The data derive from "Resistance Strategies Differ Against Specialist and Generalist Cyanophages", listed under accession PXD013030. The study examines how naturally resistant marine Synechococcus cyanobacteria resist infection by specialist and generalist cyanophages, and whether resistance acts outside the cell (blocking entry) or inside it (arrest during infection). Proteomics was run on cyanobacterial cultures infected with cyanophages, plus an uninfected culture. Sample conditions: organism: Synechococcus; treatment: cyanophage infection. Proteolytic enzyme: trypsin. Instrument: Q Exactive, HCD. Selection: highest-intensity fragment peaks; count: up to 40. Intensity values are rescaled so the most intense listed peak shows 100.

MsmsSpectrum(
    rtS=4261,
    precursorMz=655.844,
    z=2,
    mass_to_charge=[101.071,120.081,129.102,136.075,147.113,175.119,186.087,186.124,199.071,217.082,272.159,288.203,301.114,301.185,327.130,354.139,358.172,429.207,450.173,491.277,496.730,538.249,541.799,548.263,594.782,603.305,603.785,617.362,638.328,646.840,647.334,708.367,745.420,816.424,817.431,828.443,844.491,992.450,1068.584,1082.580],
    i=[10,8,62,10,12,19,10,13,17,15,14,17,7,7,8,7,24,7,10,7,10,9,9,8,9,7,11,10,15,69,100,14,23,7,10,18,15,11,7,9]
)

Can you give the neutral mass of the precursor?
The m/z less the proton mass (1.00728), all multiplied by 2, is 1309.673 Da.

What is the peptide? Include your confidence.
QNSHVQSIELR
Chance of being right: 99%
Next best: none close

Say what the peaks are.
101.071: a1, 175.119: y1, 288.203: y2, 450.173: b4-NH3, 491.277: y8++, 548.263: b5-H2O, 617.362: y5, 646.840: prec-H2O++, 647.334: prec-NH3++, 745.420: y6, 844.491: y7, 1068.584: y9

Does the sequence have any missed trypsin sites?
Zero.

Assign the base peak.
Assignment for m/z 647.334: prec-NH3++, i.e. the whole peptide after loss of ammonia.

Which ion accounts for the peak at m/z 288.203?
Peak at m/z 288.203, assigned y2: the last 2 residues (LR), charge 1+.